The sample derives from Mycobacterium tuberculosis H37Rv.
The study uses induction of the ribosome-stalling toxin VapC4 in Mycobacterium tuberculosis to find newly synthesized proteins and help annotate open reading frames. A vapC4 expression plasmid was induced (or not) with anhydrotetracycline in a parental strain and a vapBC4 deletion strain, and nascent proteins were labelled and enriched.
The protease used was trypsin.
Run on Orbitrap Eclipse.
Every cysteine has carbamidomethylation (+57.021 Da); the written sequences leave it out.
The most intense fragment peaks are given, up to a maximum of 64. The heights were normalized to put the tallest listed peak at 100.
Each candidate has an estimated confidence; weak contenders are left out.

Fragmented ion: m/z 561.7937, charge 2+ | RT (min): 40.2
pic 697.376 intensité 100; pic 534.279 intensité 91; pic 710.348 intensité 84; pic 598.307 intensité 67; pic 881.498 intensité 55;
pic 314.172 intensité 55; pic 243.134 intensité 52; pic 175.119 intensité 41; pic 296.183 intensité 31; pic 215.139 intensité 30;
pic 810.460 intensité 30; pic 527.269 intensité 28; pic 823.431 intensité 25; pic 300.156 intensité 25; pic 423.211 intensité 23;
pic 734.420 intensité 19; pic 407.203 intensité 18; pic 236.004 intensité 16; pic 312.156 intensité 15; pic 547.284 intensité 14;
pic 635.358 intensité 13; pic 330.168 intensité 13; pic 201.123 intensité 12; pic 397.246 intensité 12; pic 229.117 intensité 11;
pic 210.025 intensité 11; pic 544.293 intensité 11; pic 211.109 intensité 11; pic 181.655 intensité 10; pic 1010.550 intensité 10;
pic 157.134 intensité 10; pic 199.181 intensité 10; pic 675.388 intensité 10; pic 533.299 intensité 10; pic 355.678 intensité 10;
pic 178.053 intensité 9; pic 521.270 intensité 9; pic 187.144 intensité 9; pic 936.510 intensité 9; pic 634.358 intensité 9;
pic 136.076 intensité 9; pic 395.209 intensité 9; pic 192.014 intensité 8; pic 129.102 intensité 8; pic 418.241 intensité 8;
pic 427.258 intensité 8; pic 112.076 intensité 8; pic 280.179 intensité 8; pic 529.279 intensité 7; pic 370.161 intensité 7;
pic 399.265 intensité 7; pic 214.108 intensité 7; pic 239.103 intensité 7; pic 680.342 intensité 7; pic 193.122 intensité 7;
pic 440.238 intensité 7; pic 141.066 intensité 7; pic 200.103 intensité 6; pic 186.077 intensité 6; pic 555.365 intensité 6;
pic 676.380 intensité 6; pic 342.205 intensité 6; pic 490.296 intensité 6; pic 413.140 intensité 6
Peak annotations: Imm-Y 136.076, y(1) 175.119, b(3) 300.156, y(5)++ 355.678, y(3) 418.241, y(4) 547.284, y(5) 710.348, y(6) 823.431, y(7) 936.510
Best match: ADLIYEKDR - 99%
Modified residues: none
Chemical formula: C49H79N13O17
Calculated mass: 1121.5717 Da
Mass error: +1.0 ppm
Explained intensity: 19%
Cleavages seen: 6 of 8
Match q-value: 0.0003
Taxon: Mycobacterium tuberculosis
Measured neutral mass: 1121.573 Da
Order not shown by the fragments: A1-D2, K7-D8
Likely interfering peptide: IEAIVASGAHR [z=2] - b(2) 243.134, b(3) 314.172, b(4) 427.258, y(4) 440.238, y(5) 527.269, y(6) 598.307, y(7) 697.376, y(8) 810.460, y(9) 881.498